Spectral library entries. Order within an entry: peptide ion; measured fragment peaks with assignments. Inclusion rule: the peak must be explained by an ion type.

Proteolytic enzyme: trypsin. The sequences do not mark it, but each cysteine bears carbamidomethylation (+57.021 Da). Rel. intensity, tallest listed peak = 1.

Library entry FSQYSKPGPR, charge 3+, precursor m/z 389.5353
84.0822 ... 0.05 = imm(K-NH3)
120.0810 ... 0.54 = imm(F)
207.1122 ... 0.23 = a2
216.0962 ... 0.20 = int SQ
216.1349 ... 0.04 = int SK
235.1054 ... 0.13 = b2
329.1920 ... 0.07 = y3
345.1540 ... 0.05 = b3-H2O
363.1669 ... 0.05 = b3
379.1613 ... 0.04 = int SQY
379.1998 ... 0.04 = int YSK
426.2466 ... 0.76 = y4
457.7433 ... 0.16 = y8-H2O²⁺
466.1953 ... 0.03 = int SQYS
554.3499 ... 0.07 = y5
595.2599 ... 0.05 = b5-H2O
641.3798 ... 0.19 = y6
741.3438 ... 0.03 = b6
804.4339 ... 0.18 = y7
915.4786 ... 0.23 = y8-NH3
932.4968 ... 0.31 = y8
1019.5291 ... 1.00 = y9
Reliability: 0.99

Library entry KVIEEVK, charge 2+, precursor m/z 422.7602
72.0809 ... 0.12 = imm(V)
84.0809 ... 1.00 = imm(K-NH3)
86.0965 ... 0.26 = imm(L/I)
101.1076 ... 0.08 = a1
102.0551 ... 0.03 = imm(E)
129.1023 ... 0.82 = y1-H2O
130.0864 ... 0.19 = y1-NH3
147.1128 ... 0.42 = y1
210.1608 ... 0.01 = b2-H2O
211.1447 ... 0.08 = b2-NH3
228.1706 ... 0.05 = b2
246.1813 ... 0.20 = y2
341.2555 ... 0.01 = b3
342.2027 ... 0.02 = int VIE
357.2124 ... 0.04 = y3-H2O
372.1773 ... 0.09 = int IEE
375.2256 ... 0.02 = y3
413.7563 ... 0.01 = parent-H2O²⁺
414.2470 ... 0.10 = parent-NH3²⁺
471.2479 ... 0.06 = int VIEE
486.2599 ... 0.04 = y4-H2O
504.2636 ... 0.06 = y4
599.3398 ... 0.01 = b5
617.3506 ... 0.22 = y5
716.4189 ... 0.16 = y6
Reliability: 0.99

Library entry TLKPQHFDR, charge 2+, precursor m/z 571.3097
84.0808 ... 0.20 = imm(K-NH3)
86.0964 ... 0.04 = imm(L/I)
101.0711 ... 0.04 = imm(Q)
101.1073 ... 0.02 = imm(K)
110.0712 ... 0.05 = imm(H)
175.1189 ... 0.23 = y1
187.1441 ... 0.37 = a2
215.1393 ... 0.08 = b2
226.1184 ... 0.04 = int PQ
242.1863 ... 0.05 = int LK
363.1769 ... 0.02 = int PQH
400.1957 ... 0.15 = y6²⁺
437.2129 ... 0.03 = y3
455.2381 ... 0.01 = y7-H2O²⁺
455.7323 ... 0.03 = y7-NH3²⁺
464.2423 ... 0.23 = y7²⁺
574.2742 ... 0.08 = y4
625.2715 ... 0.03 = int PQHFD
702.3348 ... 0.04 = y5
782.3585 ... 0.05 = y6-NH3
799.3843 ... 1.00 = y6
927.4800 ... 0.10 = y7
Reliability: 0.99